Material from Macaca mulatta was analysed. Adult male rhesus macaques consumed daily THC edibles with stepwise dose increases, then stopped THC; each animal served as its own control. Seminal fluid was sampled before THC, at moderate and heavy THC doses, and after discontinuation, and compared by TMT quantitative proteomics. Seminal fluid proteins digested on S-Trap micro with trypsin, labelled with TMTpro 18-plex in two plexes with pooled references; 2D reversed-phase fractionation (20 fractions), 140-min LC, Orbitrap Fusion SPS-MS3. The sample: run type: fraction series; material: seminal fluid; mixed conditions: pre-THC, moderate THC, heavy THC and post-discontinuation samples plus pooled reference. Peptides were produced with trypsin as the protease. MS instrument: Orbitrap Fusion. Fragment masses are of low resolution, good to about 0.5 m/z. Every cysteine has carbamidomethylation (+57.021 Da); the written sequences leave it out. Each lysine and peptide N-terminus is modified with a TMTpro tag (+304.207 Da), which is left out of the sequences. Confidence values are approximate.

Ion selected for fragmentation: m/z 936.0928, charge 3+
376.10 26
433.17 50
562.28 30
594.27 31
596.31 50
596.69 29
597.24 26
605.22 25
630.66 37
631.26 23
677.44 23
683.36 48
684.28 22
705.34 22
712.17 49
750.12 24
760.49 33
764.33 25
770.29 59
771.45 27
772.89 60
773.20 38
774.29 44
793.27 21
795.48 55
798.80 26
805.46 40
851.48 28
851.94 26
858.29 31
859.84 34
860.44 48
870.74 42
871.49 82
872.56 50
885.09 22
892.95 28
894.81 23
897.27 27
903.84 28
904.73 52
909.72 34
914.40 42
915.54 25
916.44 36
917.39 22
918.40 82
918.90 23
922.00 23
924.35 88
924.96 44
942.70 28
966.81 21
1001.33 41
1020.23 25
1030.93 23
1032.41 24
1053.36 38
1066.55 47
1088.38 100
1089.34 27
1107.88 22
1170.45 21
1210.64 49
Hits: {"AAFGGSGGR(+0.98)GSSSGGGYSSGSSSYGSGGR": "strong"}
Chemical formula: C107[13C]7H173N35[15N]2O46 | Error: +1.9 ppm | Matched intensity: 38% | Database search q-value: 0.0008 | Source protein: Keratin, type II cytoskeletal 2 epidermal (KRT2, P35908) | Location: 516-544 | Taxon: Homo sapiens | Residues whose order the peaks leave open: A1-F3, G4-S6, G7-R9, S12-G15, G16-Y17, G20-S21, S26-R29
Fragment ions:
y4: 376.10
y5: 433.17
b10 2+: 562.28
b3: 594.27
y6: 596.31
y7: 683.36
y7 M+1: 684.28
b15 2+: 750.12
y8: 770.29
y8 M+1: 771.45
b6: 795.48
y18 2+: 798.80
b17 2+: 859.84
y20 2+: 870.74
b18 2+: 903.84
y10: 914.40
y10 M+1: 915.54
y11: 1001.33
b9: 1066.55
y12: 1088.38
y12 M+1: 1089.34
b11: 1210.64